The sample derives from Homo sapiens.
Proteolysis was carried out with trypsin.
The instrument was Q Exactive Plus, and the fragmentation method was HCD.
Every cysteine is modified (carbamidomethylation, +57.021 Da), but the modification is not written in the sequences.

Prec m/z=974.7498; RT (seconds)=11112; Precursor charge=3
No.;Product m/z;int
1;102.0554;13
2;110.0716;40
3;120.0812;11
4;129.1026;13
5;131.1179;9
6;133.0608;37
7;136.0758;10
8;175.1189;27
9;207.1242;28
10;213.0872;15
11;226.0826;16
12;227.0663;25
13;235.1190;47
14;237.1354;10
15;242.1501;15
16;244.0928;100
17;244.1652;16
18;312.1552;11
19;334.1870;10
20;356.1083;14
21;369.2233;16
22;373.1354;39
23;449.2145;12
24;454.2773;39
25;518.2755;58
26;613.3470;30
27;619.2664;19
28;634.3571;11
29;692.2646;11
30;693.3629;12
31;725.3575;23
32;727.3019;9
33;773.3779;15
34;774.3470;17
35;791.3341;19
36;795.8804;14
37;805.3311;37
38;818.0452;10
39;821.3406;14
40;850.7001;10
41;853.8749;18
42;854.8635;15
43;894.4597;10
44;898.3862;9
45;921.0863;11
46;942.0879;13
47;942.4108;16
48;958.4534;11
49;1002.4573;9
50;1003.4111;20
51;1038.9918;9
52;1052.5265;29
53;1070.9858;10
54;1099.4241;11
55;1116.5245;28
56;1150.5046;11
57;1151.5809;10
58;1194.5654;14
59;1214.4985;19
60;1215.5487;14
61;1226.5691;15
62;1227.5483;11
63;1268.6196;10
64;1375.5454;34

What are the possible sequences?
DQEPDVHYDFEPHVSANAWS(+79.97)PVM(+15.99)R
Certainty: near certain, 99%
Alternatives: none

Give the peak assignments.
175.1189  y1
518.2755  y4
1214.4985  y10
774.3470  y13++
850.7001  y21+++
244.0928  b2
373.1354  b3
821.3406  b7
1099.4241  b9
1375.5454  b11
805.3311  b13++
854.8635  b14++
898.3862  b15++
454.2773  y4-CH4SO
773.3779  y6-H3PO4
958.4534  y8-H3PO4
1116.5245  y10-H3PO4
1150.5046  y10-CH4SO
725.3575  y13-H3PO4++
1002.4573  y17-H3PO4++
1070.9858  y18-H3PO4++
1226.5691  y21-H3PO4++
226.0826  b2-H2O
227.0663  b2-NH3
356.1083  b3-NH3
942.0879  parent-H3PO4+++
207.1242  PH-CO internal
213.0872  PD internal
235.1190  PH internal
237.1354  VH internal
312.1552  PDV internal
334.1870  PHV internal
449.2145  PDVH internal
727.3019  PDVHYD internal
102.0554  immonium E
110.0716  immonium H
120.0812  immonium F
136.0758  immonium Y